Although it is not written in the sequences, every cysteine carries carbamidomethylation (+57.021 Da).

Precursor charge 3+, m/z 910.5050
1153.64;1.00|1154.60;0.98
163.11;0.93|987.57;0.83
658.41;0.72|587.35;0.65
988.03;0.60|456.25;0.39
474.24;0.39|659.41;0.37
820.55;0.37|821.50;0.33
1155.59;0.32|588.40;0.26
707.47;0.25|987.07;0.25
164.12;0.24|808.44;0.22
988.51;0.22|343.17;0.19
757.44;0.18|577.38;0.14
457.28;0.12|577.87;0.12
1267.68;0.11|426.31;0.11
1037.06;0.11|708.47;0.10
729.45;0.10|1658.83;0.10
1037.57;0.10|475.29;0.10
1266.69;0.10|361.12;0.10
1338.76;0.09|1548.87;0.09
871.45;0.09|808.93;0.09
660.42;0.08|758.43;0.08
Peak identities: 729.45 = y9, 871.45 = y11, 1153.64 = y14, 577.38 = y14²⁺, 1266.69 = y15, 987.07 = y23²⁺, 361.12 = b3, 474.24 = b4, 757.44 = b7, 808.93 = y19-H2O²⁺, 343.17 = b3-H2O, 456.25 = b4-H2O or b9²⁺, 587.35 = y7 or b5, 658.41 = y8 or b6, 1037.06 = b22²⁺ or y24²⁺, 475.29 = b4 M+1, 758.43 = b7 M+1
Best match: [+43.0058]-ETSLLAVPGALSPLAIPNAAAAAAAAAAGR
Match probability: 0.35

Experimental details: Sample origin: Homo sapiens. The sample was digested using trypsin. Measured on Orbitrap Fusion Lumos (HCD). Fragments were measured at unit resolution, so match them within 0.5 m/z.